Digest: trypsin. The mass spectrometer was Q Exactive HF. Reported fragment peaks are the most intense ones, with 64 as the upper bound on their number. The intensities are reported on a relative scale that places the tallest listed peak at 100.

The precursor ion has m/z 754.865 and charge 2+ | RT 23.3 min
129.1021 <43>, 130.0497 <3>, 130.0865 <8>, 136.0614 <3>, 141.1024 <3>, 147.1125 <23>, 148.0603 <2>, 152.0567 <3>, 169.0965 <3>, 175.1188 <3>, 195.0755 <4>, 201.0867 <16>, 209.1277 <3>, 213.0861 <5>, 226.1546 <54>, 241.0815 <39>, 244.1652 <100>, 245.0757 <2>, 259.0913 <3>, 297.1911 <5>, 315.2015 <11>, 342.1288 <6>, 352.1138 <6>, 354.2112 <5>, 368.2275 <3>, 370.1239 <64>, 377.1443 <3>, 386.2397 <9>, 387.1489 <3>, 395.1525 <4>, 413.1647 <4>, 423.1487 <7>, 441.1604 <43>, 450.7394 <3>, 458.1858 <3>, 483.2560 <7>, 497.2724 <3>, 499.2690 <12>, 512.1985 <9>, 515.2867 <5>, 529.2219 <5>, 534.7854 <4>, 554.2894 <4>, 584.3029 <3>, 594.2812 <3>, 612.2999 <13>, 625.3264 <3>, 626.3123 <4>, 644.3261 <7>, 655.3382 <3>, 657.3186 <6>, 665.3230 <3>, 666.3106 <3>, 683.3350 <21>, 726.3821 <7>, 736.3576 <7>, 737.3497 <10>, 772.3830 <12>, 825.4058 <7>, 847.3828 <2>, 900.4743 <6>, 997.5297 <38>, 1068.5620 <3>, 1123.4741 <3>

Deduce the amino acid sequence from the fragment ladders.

Neutral precursor mass: 1507.715 Da, from m/z 754.865 at charge 2+.

From the C-terminus, the y series, with water plus one proton (19.018) as its origin:
y1 147.1125: +128.0947 = K
y2 244.1652: +97.0527 = P
y3 315.2015: +71.0363 = A
y4 386.2397: +71.0382 = A
y5 515.2867: +129.0470 = E
y6 644.3261: +129.0394 = E
y7 772.3830: +128.0569 = Q
y8 900.4743: +128.0913 = K
y9 997.5297: +97.0554 = P
y10 1068.5620: +71.0323 = A
Whole peptide (MH+) minus the last y ion: 440.16 = a gap of unknown composition

Starting from a proton (1.007), the b series reads from the N-terminus:
b2 241.0815: +240.0742 = a gap (could be C + H, in either order)
b3 370.1239: +129.0424 = E
b4 441.1604: +71.0365 = A
b5 512.1985: +71.0381 = A
b7 737.3497: +225.1512 = a gap (could be K + P, in either order)

Reading, N- to C-terminus: <gap 240.0742>EAAPKQEEAAPK (unresolved stretches are given as masses).

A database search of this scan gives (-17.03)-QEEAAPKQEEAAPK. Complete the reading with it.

240.0742 Da is (-17.03)-QE, whose residues add up to 240.075.
Whole peptide: calculated 1507.715 Da, measured 1507.715.

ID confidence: 99%
Assignments: y1 +K = 147.1125, y2 +P = 244.1652, y3 +A = 315.2015, y4 +A = 386.2397, y5 +E = 515.2867, y6 +E = 644.3261, y7 +Q = 772.3830, y8 +K = 900.4743, y8(2+) = 450.7394, y9 +P = 997.5297, y9(2+) = 499.2690, y10 +A = 1068.5620, y10(2+) = 534.7854, b2 +(-17.03)-QE = 241.0815, b3 +E = 370.1239, b4 +A = 441.1604, b5 +A = 512.1985, b7 +PK = 737.3497, y1-18 = 129.1021, y1-17 = 130.0865, y2-18 = 226.1546, y3-18 = 297.1911, y4-18 = 368.2275, y5-18 = 497.2724, y6-18 = 626.3123, b3-18 = 352.1138, b4-18 = 423.1487, a2 = 213.0861, a3 = 342.1288, a4 = 413.1647, int. AP-28 = 141.1024, int. AP = 169.0965, int. EA = 201.0867, int. EE = 259.0913, int. PKQ = 354.2112, int. QEE = 387.1489, int. QEEA = 458.1858, int. PKQE = 483.2560, int. PKQEE = 612.2999, int. PKQEEA = 683.3350